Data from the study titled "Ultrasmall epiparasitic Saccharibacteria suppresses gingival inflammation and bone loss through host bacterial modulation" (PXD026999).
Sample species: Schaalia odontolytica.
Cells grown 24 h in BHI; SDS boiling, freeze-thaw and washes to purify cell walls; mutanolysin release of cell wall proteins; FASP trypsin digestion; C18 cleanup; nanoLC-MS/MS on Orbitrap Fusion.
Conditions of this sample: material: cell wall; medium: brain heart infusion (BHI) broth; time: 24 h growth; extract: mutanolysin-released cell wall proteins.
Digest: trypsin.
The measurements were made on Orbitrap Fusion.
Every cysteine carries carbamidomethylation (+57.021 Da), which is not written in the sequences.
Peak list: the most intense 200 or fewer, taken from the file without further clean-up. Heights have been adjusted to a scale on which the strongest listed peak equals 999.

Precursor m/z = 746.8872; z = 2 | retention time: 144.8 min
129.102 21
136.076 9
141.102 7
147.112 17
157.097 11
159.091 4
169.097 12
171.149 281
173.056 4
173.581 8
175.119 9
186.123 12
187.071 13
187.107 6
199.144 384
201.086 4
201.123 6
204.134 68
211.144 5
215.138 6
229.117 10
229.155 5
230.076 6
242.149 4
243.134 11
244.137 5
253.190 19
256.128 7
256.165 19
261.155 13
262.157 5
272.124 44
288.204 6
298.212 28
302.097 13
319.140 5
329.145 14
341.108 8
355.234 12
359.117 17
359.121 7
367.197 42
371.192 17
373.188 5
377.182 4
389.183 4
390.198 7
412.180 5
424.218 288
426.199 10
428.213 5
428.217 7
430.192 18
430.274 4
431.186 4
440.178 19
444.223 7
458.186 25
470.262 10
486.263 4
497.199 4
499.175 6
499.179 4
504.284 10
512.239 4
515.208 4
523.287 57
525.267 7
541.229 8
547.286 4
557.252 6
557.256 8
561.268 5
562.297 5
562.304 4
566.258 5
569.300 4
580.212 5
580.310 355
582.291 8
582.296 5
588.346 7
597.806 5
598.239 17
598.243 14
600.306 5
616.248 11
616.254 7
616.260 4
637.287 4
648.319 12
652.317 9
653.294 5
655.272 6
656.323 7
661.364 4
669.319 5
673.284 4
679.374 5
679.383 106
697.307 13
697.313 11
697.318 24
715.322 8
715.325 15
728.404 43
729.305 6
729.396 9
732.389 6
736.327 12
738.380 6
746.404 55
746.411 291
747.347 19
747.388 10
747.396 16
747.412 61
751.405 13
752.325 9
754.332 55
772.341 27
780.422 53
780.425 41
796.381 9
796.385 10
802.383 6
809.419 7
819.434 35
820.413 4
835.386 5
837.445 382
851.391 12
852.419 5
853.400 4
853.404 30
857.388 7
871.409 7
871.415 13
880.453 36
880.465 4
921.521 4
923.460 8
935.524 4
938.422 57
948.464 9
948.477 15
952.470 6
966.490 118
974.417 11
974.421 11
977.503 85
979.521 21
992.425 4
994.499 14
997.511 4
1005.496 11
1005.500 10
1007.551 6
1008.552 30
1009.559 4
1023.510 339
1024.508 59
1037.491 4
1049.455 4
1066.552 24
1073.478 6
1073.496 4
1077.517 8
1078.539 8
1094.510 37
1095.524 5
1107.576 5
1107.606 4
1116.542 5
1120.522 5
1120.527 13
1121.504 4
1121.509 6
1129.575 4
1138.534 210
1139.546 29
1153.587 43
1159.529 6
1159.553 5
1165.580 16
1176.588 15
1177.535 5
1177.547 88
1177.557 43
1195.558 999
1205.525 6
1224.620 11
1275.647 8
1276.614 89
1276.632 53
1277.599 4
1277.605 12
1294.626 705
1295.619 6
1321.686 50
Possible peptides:
1) VVVGDGEGTVGVGYGK 0.99
Modifications: none
Elemental formula: C65H105N17O23
Protein: Small ribosomal subunit protein uS5 (rpsE, A0A6N2SAE5)
Location: 69-84
Species: Schaalia odontolytica
Peptide ends: one end was not made by the enzyme
Fragment ions:
ion	m/z
y1-H2O	129.102
imm Y	136.076
y1	147.112
internal VG	157.097
a2	171.149
internal GD	173.056
y2-H2O	186.123
internal GE	187.071
y2-NH3	187.107
b2	199.144
internal TV	201.123
y2	204.134
internal GDG	230.076
internal VVG	256.165
internal VGD	272.124
b3	298.212
internal DGE	302.097
internal VGDG	329.145
b4	355.234
internal GDGE	359.121
y3	367.197
internal VVGD	371.192
internal GVGY	377.182
y4	424.218
b5	470.262
y5	523.287
y6	580.310
b7	656.323
y7	679.383
y8	780.425
b9-H2O	796.385
y9-H2O	819.434
y9-NH3	820.413
y9	837.445
y10-H2O	948.477
b11-H2O	952.470
y10	966.490
y11-H2O	1005.500
y11	1023.510
y11 iso1	1024.508
y12-H2O	1120.527
y12-NH3	1121.509
y12	1138.534
y12 iso1	1139.546
y13-H2O	1177.547
y13	1195.558
y14-H2O	1276.614
y14-NH3	1277.599
y14	1294.626
y14 iso1	1295.619